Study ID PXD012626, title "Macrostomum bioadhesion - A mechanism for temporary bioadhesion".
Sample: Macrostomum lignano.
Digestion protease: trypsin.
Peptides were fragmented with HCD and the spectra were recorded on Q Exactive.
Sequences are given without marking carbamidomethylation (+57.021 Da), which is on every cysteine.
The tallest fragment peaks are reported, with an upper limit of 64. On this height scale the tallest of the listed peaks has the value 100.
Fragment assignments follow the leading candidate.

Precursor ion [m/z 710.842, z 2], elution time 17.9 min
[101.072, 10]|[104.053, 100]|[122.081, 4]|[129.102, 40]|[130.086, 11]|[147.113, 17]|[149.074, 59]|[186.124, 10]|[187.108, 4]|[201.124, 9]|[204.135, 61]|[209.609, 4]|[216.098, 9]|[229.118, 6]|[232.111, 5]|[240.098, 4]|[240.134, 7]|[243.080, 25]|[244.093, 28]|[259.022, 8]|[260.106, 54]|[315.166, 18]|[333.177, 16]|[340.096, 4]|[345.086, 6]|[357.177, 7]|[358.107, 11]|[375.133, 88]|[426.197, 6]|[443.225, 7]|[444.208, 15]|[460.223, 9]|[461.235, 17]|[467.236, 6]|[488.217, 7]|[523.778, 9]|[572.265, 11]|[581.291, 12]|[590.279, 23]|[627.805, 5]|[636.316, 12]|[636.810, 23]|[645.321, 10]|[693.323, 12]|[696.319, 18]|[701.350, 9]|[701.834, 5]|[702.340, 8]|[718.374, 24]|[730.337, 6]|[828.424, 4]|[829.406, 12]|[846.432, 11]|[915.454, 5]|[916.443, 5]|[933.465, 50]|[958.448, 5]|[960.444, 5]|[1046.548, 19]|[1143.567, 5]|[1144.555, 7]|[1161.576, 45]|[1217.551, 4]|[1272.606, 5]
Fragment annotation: 147.11 (y1 +K), 204.14 (y2 +G), 333.18 (y3 +E), 461.24 (y4 +Q), 590.28 (y5 +E), 718.37 (y6 +K), 846.43 (y7 +Q), 933.47 (y8 +S), 467.24 (y8^2), 1046.55 (y9 +L), 523.78 (y9^2), 1161.58 (y10 +D), 581.29 (y10^2), 645.32 (y11^2 +Q), 260.11 (b2 +MQ), 375.13 (b3 +D), 488.22 (b4 +L), 960.44 (b8), 1217.55 (b10 +QE), 129.10 (y1-H2O), 130.09 (y1-NH3), 186.12 (y2-H2O), 187.11 (y2-NH3), 315.17 (y3-H2O), 443.23 (y4-H2O), 444.21 (y4-NH3), 572.27 (y5-H2O), 701.35 (y6-NH3), 828.42 (y7-H2O), 829.41 (y7-NH3), 915.45 (y8-H2O), 916.44 (y8-NH3), 1143.57 (y10-H2O), 1144.56 (y10-NH3), 1272.61 (y11-NH3), 636.32 (y11-H2O^2), 636.81 (y11-NH3^2), 243.08 (b2-NH3), 358.11 (b3-NH3), 232.11 (a2), 460.22 (a4), 701.83 (p-H2O^2), 201.12 (int LS), 216.10 (int SQ), 229.12 (int DL), 244.09 (int QD), 357.18 (int QDL), 101.07 (imm Q), 104.05 (imm M), 702.34 (p-H2O^2+i)
Assignment: MQDLSQKEQEGK
Estimated probability: 99%
Modifications: none
Calculated mass: 1419.6664 Da
Bond coverage: 11 of 11
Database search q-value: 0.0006
Precursor neutral mass: 1419.669 Da
Stretches of unproven order: none